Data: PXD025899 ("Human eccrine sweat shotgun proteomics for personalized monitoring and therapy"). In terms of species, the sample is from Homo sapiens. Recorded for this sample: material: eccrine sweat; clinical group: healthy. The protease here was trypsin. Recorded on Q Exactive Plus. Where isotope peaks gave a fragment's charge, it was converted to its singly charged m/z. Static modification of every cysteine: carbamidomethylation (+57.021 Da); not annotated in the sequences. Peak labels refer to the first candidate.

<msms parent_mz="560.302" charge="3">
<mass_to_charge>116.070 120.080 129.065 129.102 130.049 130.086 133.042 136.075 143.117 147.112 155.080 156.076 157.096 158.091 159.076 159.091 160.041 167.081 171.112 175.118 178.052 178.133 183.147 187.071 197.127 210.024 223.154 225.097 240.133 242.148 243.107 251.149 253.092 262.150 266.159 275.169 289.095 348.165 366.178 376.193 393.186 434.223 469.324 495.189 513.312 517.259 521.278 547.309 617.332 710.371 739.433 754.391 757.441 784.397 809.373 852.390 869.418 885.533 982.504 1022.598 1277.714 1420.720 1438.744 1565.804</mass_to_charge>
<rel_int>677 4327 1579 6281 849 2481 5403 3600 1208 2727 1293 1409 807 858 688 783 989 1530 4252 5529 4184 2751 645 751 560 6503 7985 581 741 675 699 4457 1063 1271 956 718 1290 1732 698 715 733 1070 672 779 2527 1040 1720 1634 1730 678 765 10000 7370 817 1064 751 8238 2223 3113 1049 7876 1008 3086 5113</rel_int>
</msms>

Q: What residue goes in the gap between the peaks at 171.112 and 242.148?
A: A difference of 71.036 is observed; it matches alanine (A), residue mass 71.037.

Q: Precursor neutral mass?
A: From (m/z − 1.00728) × 3 we get 1677.884 Da.

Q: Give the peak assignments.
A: y1 +K at 147.112 | y4 +GTE at 434.223 | y5 +L at 547.309 | y7 +PL at 757.441 | y8 +K at 885.533 | y9 +H at 1022.598 | y12 +PSA at 1277.714 | y15 +GAC at 1565.804 | b2 +IG at 171.112 | b3 +A at 242.148 | y1-H2O at 129.102 | y1-NH3 at 130.086 | y7-H2O at 739.433 | y13-NH3 at 1420.720 | y13-H2O 2+ at 710.371 | a2 at 143.117 | int GAC at 289.095 | int PSAH at 393.186 | int PSAHK at 521.278 | C(cam) immonium at 133.042

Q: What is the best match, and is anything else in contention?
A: IGACPSAHKPLLGTEK (confident, 99%)

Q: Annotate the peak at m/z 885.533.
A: That's y8 at m/z 885.533, in other words the last 8 residues (KPLLGTEK), charge 1+.

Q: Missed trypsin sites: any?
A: Missed sites: 0.

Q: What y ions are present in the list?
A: y1, y4, y5, y7, y8, y9, y12 and y15.

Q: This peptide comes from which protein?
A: Prosaposin (PSAP, P07602), residues 479 to 494.